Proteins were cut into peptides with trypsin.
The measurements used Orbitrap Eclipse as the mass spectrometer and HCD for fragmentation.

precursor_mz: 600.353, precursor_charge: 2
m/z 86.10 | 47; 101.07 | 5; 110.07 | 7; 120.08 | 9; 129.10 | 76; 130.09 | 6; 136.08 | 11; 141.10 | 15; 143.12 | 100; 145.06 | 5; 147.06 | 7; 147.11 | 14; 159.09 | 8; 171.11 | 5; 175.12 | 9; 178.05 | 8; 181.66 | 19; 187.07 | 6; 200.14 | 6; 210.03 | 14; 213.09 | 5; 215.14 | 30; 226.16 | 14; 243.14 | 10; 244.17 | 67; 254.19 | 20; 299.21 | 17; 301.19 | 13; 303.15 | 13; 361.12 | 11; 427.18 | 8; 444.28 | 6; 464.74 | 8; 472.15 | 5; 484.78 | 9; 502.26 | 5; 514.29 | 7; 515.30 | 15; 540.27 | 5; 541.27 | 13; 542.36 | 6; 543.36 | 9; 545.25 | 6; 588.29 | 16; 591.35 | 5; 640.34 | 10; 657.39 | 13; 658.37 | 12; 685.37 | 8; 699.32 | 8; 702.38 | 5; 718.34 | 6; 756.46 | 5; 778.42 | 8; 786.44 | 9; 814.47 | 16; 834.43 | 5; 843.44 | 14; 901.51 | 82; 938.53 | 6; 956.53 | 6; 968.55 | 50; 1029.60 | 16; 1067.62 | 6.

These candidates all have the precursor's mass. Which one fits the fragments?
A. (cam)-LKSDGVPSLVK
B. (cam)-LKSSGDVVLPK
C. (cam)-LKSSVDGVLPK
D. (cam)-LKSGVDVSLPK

(cam)-LKSGVDVSLPK, option D. b and y ions matched: 8 for A, 10 for B, 10 for C and 13 for D.

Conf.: strong
Annotated peaks: 147.11 = y(1), 244.17 = y(2), 444.28 = y(4), 543.36 = y(5), 658.37 = y(6), 814.47 = y(8), 901.51 = y(9), 1029.60 = y(10), 515.30 = y(10) 2+, 171.11 = b(1), 299.21 = b(2), 843.44 = b(8), 956.53 = b(9), 129.10 = y(1)-H2O, 130.09 = y(1)-NH3, 226.16 = y(2)-H2O, 640.34 = b(6)-NH3, 938.53 = b(9)-H2O, 143.12 = a(1), 591.35 = precursor-H2O 2+, 145.06 = internal-SG, 86.10 = immonium L/I